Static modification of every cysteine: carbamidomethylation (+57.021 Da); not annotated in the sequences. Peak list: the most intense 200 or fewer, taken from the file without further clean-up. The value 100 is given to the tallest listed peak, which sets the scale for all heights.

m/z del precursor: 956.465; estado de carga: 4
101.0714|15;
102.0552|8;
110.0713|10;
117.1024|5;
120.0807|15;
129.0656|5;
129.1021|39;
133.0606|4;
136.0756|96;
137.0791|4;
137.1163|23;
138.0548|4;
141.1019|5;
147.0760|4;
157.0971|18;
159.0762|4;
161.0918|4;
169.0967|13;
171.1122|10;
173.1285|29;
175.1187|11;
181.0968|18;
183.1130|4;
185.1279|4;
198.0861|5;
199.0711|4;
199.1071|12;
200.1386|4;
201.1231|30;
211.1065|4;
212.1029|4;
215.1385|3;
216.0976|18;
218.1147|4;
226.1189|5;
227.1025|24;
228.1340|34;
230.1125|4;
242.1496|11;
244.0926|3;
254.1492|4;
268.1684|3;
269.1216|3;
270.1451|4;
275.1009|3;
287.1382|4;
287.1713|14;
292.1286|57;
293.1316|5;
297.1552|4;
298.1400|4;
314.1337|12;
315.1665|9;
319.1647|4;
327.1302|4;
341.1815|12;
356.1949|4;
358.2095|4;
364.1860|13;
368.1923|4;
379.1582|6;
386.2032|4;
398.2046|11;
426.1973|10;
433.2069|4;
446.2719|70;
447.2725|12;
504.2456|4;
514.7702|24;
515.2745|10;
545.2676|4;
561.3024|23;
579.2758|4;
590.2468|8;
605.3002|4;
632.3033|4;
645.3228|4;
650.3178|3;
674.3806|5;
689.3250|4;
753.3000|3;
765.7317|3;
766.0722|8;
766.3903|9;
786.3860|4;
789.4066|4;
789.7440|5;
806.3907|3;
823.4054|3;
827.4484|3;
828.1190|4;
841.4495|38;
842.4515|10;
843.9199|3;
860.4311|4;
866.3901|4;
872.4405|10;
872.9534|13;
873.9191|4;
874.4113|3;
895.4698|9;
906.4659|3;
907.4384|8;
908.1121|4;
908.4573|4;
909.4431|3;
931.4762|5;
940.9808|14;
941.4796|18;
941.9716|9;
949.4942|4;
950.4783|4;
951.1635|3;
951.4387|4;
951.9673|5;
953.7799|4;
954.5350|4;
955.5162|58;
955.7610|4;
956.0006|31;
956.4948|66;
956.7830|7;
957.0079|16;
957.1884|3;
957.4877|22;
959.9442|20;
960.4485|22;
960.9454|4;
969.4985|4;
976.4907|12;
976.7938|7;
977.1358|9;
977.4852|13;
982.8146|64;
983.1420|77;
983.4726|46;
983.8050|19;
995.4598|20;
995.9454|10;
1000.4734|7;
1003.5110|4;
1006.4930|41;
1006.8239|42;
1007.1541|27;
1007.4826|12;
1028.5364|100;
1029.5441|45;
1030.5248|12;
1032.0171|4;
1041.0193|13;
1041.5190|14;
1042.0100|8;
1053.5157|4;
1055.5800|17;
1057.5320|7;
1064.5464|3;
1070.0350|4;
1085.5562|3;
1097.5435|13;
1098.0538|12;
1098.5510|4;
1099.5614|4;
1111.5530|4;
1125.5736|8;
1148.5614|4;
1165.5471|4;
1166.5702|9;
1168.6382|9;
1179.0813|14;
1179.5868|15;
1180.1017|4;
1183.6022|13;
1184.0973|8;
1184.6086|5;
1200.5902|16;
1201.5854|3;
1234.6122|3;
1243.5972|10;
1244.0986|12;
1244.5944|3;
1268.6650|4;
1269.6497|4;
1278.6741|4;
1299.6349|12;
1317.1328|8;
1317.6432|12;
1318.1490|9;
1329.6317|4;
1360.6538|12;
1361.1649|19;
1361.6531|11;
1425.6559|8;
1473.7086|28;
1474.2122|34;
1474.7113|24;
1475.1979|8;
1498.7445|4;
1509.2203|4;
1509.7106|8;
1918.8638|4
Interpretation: SLYQSAGVAPESFEYIEAHGTGTKVGDPQELN(+0.98)GITR, probability 99%
Elemental formula: C167H256N44O59 | Explained intensity: 64% | Bonds covered: 24 of 35 | Taxon: Homo sapiens | Measured neutral mass: 3821.831 Da
Assignments: 175.1187 y1, 446.2719 y4, 561.3024 y5, 674.3806 y6, 931.4762 y8, 1028.5364 y9, 514.7702 y9²⁺, 1200.5902 y11, 1299.6349 y12, 843.9199 y16²⁺, 872.4405 y17²⁺, 940.9808 y18²⁺, 976.4907 y19²⁺, 1041.0193 y20²⁺, 1097.5435 y21²⁺, 1179.0813 y22²⁺, 786.3860 y22³⁺, 1243.5972 y23²⁺, 1317.1328 y24²⁺, 1360.6538 y25²⁺, 907.4384 y25³⁺, 1473.7086 y27²⁺, 982.8146 y27³⁺, 1509.2203 y28²⁺, 1006.4930 y28³⁺, 201.1231 b2, 364.1860 b3, 579.2758 b5, 650.3178 b6, 806.3907 b8, 1125.5736 y10-H2O, 1032.0171 y20-H2O²⁺, 1234.6122 y23-H2O²⁺, 183.1130 b2-H2O, 632.3033 b6-H2O, 689.3250 b7-H2O, 173.1285 a2, 951.9673 precursor-H2O⁴⁺, 129.0656 int. AG, 129.1021 int. GV-CO, 141.1019 int. AP-CO, 157.0971 int. GV, 159.0762 int. SA, 169.0967 int. AP, 171.1122 int. VA, 198.0861 int. QS-H2O, 199.1071 int. PE-CO, 215.1385 int. IT, 216.0976 int. QS, 226.1189 int. PQ, 227.1025 int. PE, 228.1340 int. AGV, 287.1713 int. GTK, 292.1286 int. YQ, 298.1400 int. APE, 314.1337 int. PES, 315.1665 int. SAGV, 379.1582 int. YQS, 590.2468 int. PESFE, 101.0714 immonium Q, 102.0552 immonium E, 110.0713 immonium H, 120.0807 immonium F, 136.0756 immonium Y, 137.0791 immonium Y M+1, 293.1316 int. YQ M+1, 447.2725 y4 M+1, 515.2745 y9²⁺ M+1, 941.4796 y18²⁺ M+1, 983.1420 y27³⁺ M+1, 983.4726 y27³⁺ M+2, 983.8050 y27³⁺ M+3, 1006.8239 y28³⁺ M+1, 1007.1541 y28³⁺ M+2, 1007.4826 y28³⁺ M+3, 1029.5441 y9 M+1, 1041.5190 y20²⁺ M+1, 1098.0538 y21²⁺ M+1, 1098.5510 y21²⁺ M+2, 1179.5868 y22²⁺ M+1, 1201.5854 y11 M+1, 1244.0986 y23²⁺ M+1, 1244.5944 y23²⁺ M+2, 1317.6432 y24²⁺ M+1, 1318.1490 y24²⁺ M+2, 1361.1649 y25²⁺ M+1, 1474.2122 y27²⁺ M+1, 1474.7113 y27²⁺ M+2, 1509.7106 y28²⁺ M+1

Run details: The sample originates from Homo sapiens. Experimental condition: strain: MCF-7; material: cell lysate; method: SILAC, Q Exactive; silac pair: MCF-7 vs MCF-7 control. The proteins had been digested by trypsin. Fragmentation used: HCD.